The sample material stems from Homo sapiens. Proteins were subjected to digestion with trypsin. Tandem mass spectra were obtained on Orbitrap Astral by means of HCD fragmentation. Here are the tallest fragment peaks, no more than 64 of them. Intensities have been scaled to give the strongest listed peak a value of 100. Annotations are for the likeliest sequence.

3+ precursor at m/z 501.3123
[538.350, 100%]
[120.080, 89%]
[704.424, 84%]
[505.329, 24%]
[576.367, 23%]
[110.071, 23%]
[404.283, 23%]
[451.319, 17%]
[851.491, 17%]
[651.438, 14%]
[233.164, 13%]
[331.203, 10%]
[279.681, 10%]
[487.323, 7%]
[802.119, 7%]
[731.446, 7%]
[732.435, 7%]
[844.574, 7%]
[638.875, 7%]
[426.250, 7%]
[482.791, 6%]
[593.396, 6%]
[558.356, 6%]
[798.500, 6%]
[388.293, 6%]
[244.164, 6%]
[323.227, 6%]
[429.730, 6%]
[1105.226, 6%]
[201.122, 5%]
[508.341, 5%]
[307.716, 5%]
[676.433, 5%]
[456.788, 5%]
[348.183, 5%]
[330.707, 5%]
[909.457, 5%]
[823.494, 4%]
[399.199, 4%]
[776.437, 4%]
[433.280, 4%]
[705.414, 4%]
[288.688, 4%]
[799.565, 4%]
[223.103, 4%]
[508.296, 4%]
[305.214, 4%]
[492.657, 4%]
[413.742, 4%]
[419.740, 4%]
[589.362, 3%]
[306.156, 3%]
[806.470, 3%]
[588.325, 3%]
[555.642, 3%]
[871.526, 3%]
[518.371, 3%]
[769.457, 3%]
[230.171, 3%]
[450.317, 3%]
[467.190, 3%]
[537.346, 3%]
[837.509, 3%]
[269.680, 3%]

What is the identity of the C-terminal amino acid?
Lysine (K)

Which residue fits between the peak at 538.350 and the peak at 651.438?
The distance between the peaks is 113.088, which fits the residue mass of leucine or isoleucine (L/I), 113.084.

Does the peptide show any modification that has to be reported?
Yes, the peptide bears a TMTpro tag on the N-terminus and a TMTpro tag on K8.

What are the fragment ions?
538.350 = y2+; 120.080 = imm(F); 704.424 = b4+; 505.329 = b2+; 576.367 = b3+; 404.283 = b1+; 451.319 = y1+; 851.491 = b5+; 651.438 = y3+; 487.323 = b2-H2O+; 558.356 = b3-H2O+; 798.500 = y4+; 201.122 = int(IS); 676.433 = a4+; 823.494 = a5+; 305.214 = whole tag; 269.680 = y2++

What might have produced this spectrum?
#1 [TMTpro]-VTAQFISK[TMTpro] (99%)

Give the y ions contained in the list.
y1, y2, y3 and y4.

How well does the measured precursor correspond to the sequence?
The calculated m/z is 501.3126, so the error is -0.7 ppm.

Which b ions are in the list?
b1, b2, b3, b4 and b5.